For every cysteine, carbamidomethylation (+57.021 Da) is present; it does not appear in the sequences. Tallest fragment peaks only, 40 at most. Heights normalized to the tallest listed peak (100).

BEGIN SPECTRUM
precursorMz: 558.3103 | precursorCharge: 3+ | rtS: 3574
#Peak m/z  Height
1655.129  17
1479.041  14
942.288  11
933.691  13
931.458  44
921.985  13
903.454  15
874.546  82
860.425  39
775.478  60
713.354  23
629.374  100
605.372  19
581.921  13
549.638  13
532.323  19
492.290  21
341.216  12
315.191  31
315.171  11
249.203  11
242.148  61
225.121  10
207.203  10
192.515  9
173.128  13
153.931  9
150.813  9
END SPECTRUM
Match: RLDEAAGFAIPFLPR
How sure: probable
Formula: C78H121N21O20; Theoretical neutral mass: 1671.9097 Da; Precursor error: -0.4 ppm; Neutral mass: 1671.909 Da
Peak assignments:
- 532.323: y4
- 629.374: y5
- 315.191: y5²⁺
- 713.354: b7
- 860.425: b8
- 931.458: b9

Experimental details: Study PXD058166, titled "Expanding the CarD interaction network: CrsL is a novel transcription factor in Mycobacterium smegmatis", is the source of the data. The sample material stems from Mycolicibacterium smegmatis. FLAG pull-downs were used to find interaction partners of the essential transcription factor CarD and of ApeB in Mycobacterium smegmatis. Eluates from CarD-FLAG, ApeB-FLAG and untagged wild-type strains were analysed at exponential and stationary growth phase, one run each. The digest was prepared with trypsin. For these measurements the instrument was Orbitrap Fusion Lumos and fragmentation was done by HCD.